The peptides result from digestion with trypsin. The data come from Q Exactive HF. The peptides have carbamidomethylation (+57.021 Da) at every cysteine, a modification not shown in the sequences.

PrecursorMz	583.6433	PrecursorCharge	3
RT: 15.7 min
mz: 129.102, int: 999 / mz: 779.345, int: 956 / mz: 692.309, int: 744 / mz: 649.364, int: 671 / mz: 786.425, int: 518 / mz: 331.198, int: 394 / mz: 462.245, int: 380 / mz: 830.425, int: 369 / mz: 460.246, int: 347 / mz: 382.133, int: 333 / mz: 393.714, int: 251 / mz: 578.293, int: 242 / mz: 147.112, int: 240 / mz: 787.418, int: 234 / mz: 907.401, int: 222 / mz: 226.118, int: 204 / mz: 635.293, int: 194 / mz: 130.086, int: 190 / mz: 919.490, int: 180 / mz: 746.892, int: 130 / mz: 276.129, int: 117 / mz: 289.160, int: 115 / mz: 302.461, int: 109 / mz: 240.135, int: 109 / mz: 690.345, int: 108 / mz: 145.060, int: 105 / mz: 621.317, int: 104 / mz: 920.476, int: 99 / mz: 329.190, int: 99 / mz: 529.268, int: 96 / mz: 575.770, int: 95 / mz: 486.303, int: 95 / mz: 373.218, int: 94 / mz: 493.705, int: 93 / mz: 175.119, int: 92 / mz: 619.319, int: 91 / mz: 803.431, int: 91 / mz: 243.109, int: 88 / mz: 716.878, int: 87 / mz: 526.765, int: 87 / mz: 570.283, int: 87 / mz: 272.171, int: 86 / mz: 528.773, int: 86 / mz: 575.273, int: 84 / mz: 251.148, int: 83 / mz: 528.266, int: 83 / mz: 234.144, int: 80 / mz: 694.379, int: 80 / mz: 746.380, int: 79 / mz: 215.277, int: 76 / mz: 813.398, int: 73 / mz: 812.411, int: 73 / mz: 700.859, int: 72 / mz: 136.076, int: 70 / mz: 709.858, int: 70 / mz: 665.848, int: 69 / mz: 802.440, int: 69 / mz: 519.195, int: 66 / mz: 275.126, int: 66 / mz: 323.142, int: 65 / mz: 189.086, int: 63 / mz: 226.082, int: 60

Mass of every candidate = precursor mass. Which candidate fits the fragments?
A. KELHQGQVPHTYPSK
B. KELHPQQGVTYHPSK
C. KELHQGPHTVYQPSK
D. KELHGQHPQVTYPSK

D

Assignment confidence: confident
What each peak is:
y1	147.112
y2	234.144
y3	331.198
y6	694.379
y8	919.490
y8++	460.246
y9++	528.773
y11++	621.317
y13++	746.380
b7	830.425
b9++	528.266
b12++	709.858
y1-H2O	129.102
y1-NH3	130.086
y5-NH3	578.293
b2-H2O	240.135
b7-H2O	812.411
b7-NH3	813.398
b11-H2O++	619.319
b12-H2O++	700.859
int. HPQV	462.245
imm(Y)	136.076
Probably co-isolated: DEHHYITPR, 2+, precursor 584.28. Ions: y1 175.119, y2 272.171, y3 373.218, b3 382.133, y4 486.303, b4 519.195, y5 649.364, y6 786.425